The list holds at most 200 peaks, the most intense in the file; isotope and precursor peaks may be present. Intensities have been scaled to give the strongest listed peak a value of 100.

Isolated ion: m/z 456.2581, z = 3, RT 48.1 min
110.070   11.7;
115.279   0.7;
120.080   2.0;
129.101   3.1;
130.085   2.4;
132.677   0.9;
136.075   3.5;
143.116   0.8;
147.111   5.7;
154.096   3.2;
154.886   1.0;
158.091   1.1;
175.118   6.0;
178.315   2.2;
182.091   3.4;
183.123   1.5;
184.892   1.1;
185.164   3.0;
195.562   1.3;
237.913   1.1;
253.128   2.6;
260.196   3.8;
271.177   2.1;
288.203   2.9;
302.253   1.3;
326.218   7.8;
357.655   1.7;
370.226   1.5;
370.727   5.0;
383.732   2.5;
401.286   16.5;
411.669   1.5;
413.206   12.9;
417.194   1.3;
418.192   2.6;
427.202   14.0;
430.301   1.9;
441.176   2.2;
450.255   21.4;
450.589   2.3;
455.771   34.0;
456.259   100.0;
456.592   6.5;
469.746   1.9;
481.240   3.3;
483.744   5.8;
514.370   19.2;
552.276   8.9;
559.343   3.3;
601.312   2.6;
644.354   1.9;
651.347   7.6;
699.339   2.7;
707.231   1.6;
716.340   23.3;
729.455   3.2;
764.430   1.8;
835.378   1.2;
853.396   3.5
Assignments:
110.070 H immonium
158.091 y1-NH3
175.118 y1
271.177 y2-NH3
288.203 y2
326.218 y5++
383.732 y6++
401.286 y3
417.194 b3
418.192 b7-H2O++
427.202 b7++
450.255 prec-H2O+++
450.589 prec-H2O+++ iso1
456.259 prec+++
456.592 prec+++ iso1
483.744 b8++
514.370 y4
601.312 b5
716.340 b6
853.396 b7
Best hit: MRELADHLILR
ID confidence: secure, 99%
Alternatives: none close
Modifications: none
Formula: C59H103N19O16S
Calculated mass: 1365.7551 Da
Bond coverage: 7 of 10
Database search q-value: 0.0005
Order not shown by the fragments: M1-E3, L4-A5

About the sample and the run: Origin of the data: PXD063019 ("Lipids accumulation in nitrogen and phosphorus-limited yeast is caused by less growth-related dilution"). Species listed for the study: Yarrowia lipolytica and Rhodotorula toruloides. Digestion protease: trypsin. Fragment ions were generated by HCD.